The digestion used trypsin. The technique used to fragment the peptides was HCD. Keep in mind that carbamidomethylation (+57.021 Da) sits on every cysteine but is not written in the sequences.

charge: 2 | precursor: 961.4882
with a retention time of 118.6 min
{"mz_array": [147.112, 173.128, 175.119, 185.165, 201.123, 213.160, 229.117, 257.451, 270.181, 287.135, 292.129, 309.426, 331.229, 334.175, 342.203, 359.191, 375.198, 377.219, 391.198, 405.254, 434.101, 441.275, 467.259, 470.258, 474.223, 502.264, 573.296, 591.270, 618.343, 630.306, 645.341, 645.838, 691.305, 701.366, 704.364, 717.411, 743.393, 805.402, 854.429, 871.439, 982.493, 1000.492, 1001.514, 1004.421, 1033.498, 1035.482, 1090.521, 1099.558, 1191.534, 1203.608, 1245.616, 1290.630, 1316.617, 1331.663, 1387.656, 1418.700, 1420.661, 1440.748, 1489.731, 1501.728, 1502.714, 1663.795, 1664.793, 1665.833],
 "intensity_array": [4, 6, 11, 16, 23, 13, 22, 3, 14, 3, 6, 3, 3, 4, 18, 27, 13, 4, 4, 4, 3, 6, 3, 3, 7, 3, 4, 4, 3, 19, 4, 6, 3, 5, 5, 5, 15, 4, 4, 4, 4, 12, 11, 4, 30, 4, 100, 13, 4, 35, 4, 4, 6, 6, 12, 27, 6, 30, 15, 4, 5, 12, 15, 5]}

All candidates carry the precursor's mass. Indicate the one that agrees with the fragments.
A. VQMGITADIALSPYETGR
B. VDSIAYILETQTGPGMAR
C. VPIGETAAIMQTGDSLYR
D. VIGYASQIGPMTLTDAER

Best fit: D

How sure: 0.99
Marked peaks: 1090.52 = y10, 1203.61 = y11, 1033.50 = y9, 1418.70 = y13, 185.17 = a2, 1489.73 = y14, 270.18 = b3, 213.16 = b2, 1099.56 = b11-H2O, 375.20 = y3, 175.12 = y1, 292.13 = internal-GYA, 1331.66 = y12, 704.36 = y6, 701.37 = b7-H2O, 334.18 = internal-IGY, 591.27 = y5, 805.40 = y7, 287.14 = y2-NH3